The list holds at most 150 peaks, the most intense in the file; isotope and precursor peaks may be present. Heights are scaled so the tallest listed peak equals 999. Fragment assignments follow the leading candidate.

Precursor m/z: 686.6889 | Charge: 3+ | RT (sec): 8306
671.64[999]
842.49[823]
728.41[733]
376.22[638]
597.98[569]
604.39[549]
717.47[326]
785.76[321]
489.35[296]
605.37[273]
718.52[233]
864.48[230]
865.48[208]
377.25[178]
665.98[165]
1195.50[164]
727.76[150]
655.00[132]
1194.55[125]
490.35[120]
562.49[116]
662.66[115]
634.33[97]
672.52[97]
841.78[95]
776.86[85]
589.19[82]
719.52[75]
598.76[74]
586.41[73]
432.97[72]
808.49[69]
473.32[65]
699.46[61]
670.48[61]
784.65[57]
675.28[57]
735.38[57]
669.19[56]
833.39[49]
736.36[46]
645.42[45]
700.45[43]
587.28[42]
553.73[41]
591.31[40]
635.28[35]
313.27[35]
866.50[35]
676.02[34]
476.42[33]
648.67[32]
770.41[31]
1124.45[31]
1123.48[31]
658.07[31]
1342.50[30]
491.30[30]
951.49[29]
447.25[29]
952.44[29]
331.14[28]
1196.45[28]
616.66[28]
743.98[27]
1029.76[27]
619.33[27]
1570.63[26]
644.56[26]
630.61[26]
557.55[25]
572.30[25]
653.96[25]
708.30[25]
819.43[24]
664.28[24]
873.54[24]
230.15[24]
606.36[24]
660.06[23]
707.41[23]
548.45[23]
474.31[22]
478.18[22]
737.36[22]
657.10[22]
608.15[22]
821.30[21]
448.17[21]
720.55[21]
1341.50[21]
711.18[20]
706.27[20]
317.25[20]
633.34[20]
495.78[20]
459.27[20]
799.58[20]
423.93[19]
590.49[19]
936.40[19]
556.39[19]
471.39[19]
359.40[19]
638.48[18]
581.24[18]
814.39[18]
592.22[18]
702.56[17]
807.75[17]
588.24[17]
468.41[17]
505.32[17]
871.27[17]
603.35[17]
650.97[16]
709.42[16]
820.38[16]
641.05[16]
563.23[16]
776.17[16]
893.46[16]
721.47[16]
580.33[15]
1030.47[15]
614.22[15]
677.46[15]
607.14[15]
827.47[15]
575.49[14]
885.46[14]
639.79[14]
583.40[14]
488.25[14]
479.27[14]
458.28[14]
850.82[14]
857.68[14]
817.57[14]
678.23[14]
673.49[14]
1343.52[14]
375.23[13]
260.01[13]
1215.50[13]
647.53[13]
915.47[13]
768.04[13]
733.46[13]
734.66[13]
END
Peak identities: 317.25 b1 | 376.22 y1 | 377.25 y1 M+1 | 489.35 y2 | 490.35 y2 M+1 | 562.49 b9^2 | 586.41 y3-H2O | 597.98 y9^2 or b10^2 | 604.39 y3 | 605.37 y3 M+1 | 634.33 b4 | 635.28 b4 M+1 | 662.66 y10^2 or b11-H2O^2 | 671.64 b11^2 | 699.46 y4-H2O | 717.47 y4 | 727.76 b12^2 | 735.38 b5 | 785.76 b13^2 | 841.78 b14^2 | 864.48 y5 or b6 | 951.49 b7 | 1123.48 b9 | 1194.55 b10 | 1341.50 b11
Candidates:
1) (+229.16)-SMGETESGDAFLDLK(+229.16) [almost certain]
Mods: a TMT 6/10/11-plex tag on the N-terminus and a TMT 6/10/11-plex tag on K15 | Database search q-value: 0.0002 | Organism: Homo sapiens | Measured neutral mass: 2057.045 Da | Residues the ladder does not order: M2-E4, E6-S7, G8-D9

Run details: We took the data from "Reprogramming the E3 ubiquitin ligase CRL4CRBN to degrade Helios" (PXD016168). The sample was taken from Homo sapiens. Sample details: run type: fraction series; strain: Jurkat; material: cells; health: T-cell acute lymphoblastic leukemia cell line; time: 4 hours; tmt channels: vehicle (DMSO) x3, ALV1 1 µM, ALV2 1 µM; fraction: 5. Protein digestion was performed with trypsin. The measurements used Orbitrap Fusion Lumos as the mass spectrometer and CID for fragmentation. Fragment m/z values are accurate only to about 0.5.